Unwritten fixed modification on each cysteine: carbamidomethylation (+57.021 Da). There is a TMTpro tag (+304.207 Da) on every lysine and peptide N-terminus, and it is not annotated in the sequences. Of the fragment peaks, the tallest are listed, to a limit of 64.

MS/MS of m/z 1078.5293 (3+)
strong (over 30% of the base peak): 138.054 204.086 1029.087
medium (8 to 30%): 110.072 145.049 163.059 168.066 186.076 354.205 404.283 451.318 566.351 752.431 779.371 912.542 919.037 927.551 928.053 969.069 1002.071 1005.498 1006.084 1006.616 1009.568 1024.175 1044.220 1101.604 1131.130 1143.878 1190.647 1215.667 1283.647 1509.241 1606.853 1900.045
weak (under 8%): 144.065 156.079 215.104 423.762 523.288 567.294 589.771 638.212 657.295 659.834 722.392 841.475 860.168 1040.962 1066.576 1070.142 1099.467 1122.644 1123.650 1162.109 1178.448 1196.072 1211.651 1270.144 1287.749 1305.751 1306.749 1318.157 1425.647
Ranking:
* VN(HexNAc2Hex6)LTLGSIWDK as its M+1 isotope, probability 90%
Modifications: an N-glycan of composition HexNAc2Hex6 on N2 | Formula: C125[13C]14H228N18[15N]4O63 | Bond coverage: 6 of 10 | Protein: Isoform 2 of Neutral alpha-glucosidase AB (GANAB, Q14697-2) | Protein positions: 192-202 | Order taken from the database: N2-T4, G6-I8
Peak assignments: 204.086 -> HexNAc; 1029.087 -> Y1++; 138.054 -> HexNAc fragment; 752.431 -> y3; 168.066 -> HexNAc-2H2O; 451.318 -> y1; 186.076 -> HexNAc-H2O; 928.053 -> Y0++ 13C; 404.283 -> b1; 566.351 -> y2; 927.551 -> Y0++; 1009.568 -> y6; 1123.650 -> y7 13C; 1211.651 -> Y3++; 1122.644 -> y7; 144.065 -> HexNAc fragment

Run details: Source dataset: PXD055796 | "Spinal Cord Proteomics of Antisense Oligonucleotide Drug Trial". The biological material was derived from Homo sapiens. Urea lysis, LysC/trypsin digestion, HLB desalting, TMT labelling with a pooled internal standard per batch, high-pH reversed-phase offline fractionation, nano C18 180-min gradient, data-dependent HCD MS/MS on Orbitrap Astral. Sample conditions: run type: fraction series; material: spinal cord tissue; extract: high-pH reversed-phase peptide fraction; fraction: 23. enzyme=trypsin. The instrument was Orbitrap Astral, and the fragmentation method was HCD.